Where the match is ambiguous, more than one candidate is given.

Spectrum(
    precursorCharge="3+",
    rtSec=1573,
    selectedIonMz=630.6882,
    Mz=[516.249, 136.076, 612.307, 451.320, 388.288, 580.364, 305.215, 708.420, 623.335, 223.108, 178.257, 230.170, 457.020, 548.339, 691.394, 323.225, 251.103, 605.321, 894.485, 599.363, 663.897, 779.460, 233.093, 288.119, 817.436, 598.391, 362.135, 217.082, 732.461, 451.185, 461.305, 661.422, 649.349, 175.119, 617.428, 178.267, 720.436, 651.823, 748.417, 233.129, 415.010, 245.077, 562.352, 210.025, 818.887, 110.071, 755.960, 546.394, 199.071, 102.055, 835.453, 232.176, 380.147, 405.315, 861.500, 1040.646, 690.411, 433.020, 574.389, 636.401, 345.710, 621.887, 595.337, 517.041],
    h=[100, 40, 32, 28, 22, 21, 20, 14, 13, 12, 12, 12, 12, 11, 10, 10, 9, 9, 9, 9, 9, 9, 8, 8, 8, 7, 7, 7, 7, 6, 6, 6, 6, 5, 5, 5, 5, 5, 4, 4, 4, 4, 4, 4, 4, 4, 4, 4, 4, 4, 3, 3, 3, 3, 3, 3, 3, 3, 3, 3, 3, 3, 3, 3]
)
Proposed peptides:
- YSEALK(tmtpro)DAQEK(tmtpro) - 0.99
Calculated mass: 1889.0391 Da
Mass error: +1.9 ppm
Intensity explained: 41%
Order taken from the database: Y1-S2
Assigned peaks:
- E immonium, 102.055
- Y immonium, 136.076
- a2, 223.108
- b2-H2O, 233.093
- b2, 251.103
- internal SEA, 288.119
- whole tag, 305.215
- y3-H2O 2+, 345.710
- b3-H2O, 362.135
- b3, 380.147
- b4, 451.185
- y1, 451.320
- y2-H2O, 562.352
- y2, 580.364
- internal ALK(tmtpro), 617.428
- internal LK(tmtpro)D, 661.422
- y6 2+, 663.897
- y3-H2O, 690.411
- y3-NH3, 691.394
- y3, 708.420
- y7 2+, 720.436
- internal ALK(tmtpro)D, 732.461
- y8 2+, 755.960
- y4, 779.460
- y5, 894.485

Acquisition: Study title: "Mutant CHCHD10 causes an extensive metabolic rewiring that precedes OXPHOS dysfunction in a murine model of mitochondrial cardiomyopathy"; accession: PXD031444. The sample was obtained from Mus musculus. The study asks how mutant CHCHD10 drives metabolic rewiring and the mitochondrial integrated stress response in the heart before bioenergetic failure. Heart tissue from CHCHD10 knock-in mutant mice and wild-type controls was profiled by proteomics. The protein sample was treated with trypsin for digestion. Fragmentation: HCD; instrument: Orbitrap Fusion Lumos.